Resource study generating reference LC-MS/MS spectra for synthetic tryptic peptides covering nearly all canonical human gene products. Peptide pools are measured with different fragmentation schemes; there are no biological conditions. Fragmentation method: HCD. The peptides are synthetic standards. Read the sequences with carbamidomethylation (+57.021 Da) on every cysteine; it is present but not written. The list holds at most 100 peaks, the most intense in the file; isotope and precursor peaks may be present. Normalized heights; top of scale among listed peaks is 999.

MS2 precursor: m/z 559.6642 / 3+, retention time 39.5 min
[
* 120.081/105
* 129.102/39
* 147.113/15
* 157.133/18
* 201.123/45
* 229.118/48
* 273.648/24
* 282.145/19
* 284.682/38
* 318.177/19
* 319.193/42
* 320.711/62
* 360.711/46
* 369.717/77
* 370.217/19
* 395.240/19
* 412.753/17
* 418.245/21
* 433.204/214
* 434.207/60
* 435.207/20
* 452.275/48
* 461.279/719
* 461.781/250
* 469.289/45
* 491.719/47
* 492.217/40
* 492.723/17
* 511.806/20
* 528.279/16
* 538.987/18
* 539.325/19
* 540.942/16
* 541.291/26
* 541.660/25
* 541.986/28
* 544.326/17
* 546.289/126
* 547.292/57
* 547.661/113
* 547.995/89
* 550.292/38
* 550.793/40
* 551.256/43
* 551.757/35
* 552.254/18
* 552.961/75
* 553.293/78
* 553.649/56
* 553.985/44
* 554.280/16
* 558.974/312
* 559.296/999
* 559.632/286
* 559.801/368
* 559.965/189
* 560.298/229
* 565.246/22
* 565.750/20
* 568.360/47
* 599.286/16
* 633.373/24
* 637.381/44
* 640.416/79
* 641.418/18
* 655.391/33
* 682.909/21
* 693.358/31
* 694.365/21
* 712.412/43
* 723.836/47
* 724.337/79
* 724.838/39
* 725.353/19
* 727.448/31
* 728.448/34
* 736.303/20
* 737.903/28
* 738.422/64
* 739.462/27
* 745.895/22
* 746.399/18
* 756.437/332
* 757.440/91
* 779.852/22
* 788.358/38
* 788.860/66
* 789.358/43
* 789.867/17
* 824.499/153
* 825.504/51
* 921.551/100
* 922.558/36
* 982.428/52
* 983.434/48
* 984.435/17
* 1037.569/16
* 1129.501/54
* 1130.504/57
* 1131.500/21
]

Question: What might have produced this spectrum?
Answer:
1. RAQIVSTPPSPLAALR (secure)

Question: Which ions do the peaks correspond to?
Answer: [(640.416, "y6"), (320.711, "y6^2"), (727.448, "y7"), (824.499, "y8"), (412.753, "y8^2"), (921.551, "y9"), (461.279, "y9^2"), (511.806, "y10^2"), (469.289, "b4"), (568.360, "b5"), (284.682, "b5^2"), (655.391, "b6"), (756.437, "b7"), (1037.569, "b10"), (452.275, "y9-H2O^2"), (637.381, "b6-H2O"), (319.193, "b6-H2O^2"), (738.422, "b7-H2O"), (369.717, "b7-H2O^2"), (418.245, "b8-H2O^2"), (282.145, "int(PPS)"), (370.217, "b7-H2O^2 iso1"), (461.781, "y9^2 iso1"), (641.418, "y6 iso1"), (757.440, "b7 iso1"), (825.504, "y8 iso1"), (922.558, "y9 iso1")]

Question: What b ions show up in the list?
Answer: b4, b5, b6, b7 and b10.